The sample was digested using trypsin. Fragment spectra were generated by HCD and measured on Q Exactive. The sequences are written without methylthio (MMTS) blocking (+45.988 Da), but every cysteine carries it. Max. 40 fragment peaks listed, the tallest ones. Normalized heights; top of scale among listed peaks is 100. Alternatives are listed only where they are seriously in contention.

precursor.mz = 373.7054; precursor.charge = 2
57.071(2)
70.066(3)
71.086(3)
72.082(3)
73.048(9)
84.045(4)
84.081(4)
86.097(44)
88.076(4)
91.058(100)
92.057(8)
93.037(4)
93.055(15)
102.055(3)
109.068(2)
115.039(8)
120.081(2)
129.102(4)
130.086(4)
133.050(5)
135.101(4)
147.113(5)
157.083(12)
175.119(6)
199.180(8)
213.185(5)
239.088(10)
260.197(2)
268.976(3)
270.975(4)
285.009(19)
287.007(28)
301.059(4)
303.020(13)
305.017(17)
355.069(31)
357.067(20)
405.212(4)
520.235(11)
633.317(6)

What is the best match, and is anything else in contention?
ILDSGNK
Estimated confidence: near certain, 98%

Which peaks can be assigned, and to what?
imm(K-NH3) 84.08; imm(L/I) 86.10; y1-H2O 129.10; y1-NH3 130.09; y1 147.11; a2 199.18; y4 405.21; y5 520.24; y6 633.32